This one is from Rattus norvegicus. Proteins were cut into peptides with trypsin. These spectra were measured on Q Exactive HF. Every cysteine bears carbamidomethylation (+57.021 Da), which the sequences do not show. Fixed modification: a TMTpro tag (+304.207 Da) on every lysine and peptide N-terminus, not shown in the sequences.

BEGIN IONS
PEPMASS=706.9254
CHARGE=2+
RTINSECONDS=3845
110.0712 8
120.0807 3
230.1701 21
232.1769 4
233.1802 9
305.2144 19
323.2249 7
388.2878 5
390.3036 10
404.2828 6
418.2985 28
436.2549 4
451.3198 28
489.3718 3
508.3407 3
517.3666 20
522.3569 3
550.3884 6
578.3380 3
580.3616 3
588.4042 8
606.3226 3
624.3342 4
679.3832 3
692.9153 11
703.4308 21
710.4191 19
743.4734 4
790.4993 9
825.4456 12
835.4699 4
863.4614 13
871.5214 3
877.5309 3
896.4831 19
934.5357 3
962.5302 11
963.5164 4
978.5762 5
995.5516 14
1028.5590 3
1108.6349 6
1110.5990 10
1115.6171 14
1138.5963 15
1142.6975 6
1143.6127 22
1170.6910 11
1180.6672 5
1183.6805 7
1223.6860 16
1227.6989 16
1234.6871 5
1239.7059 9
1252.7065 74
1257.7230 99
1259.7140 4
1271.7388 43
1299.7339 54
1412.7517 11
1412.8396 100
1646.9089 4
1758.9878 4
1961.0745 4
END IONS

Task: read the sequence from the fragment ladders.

The precursor's neutral mass is 1411.836 Da, given m/z 706.9254 and charge 2+.

Here is the y series, read from the C-terminus and starting from water plus a proton (19.018):
y1 451.3198: +432.3020 = K(+304.21)
y2 550.3884: +99.0686 = V
y3 710.4191: +160.0307 = C(+57.02)
y4 825.4456: +115.0265 = D
y5 896.4831: +71.0375 = A
y6 995.5516: +99.0685 = V
Last y ion to MH+: 417.29 = L/I with the terminal +304.21

b series (read from the N-terminus; start 1.007, a proton):
b1 418.2985: +417.2912 = L/I with the terminal +304.21
b2 517.3666: +99.0681 = V
b3 588.4042: +71.0376 = A
b4 703.4308: +115.0266 = D
b5 863.4614: +160.0306 = C(+57.02)
b6 962.5302: +99.0688 = V
Step from the final b ion to the whole peptide (MH+ - H2O): 432.30 = K(+304.21)

The match is LVADCVK (calculated mass 1411.835 Da). Caveat: nothing in these steps tells L from I.

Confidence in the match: 99%
Marked peaks:
mz,ion
1412.8396,precursor
451.3198,y1
418.2985,b1
703.4308,b4
517.3666,b2
896.4831,y5
305.2144,cleaved tag
710.4191,y3
995.5516,y6
863.4614,b5
825.4456,y4
962.5302,b6
390.3036,a1
588.4042,b3
550.3884,y2
835.4699,a5
934.5357,a6
489.3718,a2